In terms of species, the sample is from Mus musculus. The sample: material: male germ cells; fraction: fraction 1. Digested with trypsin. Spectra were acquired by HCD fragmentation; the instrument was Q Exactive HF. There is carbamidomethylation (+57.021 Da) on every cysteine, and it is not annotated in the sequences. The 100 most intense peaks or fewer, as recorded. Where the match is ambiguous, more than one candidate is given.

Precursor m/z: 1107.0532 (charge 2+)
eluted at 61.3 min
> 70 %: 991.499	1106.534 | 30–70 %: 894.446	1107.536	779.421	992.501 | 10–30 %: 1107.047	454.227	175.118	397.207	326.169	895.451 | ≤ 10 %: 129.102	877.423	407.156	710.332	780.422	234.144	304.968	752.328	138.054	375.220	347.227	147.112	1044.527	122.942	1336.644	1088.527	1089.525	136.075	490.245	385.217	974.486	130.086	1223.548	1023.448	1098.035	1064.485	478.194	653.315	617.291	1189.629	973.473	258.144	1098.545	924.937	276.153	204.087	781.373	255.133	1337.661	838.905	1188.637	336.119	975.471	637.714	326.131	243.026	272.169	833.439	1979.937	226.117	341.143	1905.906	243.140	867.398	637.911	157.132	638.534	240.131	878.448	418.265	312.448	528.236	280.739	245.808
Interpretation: LRDHDDAAESLIEQTTALSK
Posterior probability: 90%
Could also be: none
Molecular formula: C92H153N27O36
Theoretical neutral mass: 2212.0972 Da
Precursor mass error: -2.4 ppm
Intensity explained: 10%
Backbone bonds with an ion: 8 of 19
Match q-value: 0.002
Protein match: FGFR1 oncogene partner 2 homolog (Fgfr1op2, Q9CRA9)
Location: 19-38
Protein's organism: Mus musculus
Measured neutral mass: 2212.092 Da
Residues the ladder does not order: L1-D3, H4-D6, A7-E9, S10-I12, E13-T16
Interpreted peaks:
- y1, 147.112
- y2, 234.144
- y3, 347.227
- y4, 418.265
- b3, 385.217
- b6, 752.328
- b9, 1023.448
- b12, 1336.644
- y1-H2O, 129.102
- y1-NH3, 130.086
- b17-H2O^2+, 924.937
- p^2+, 1107.047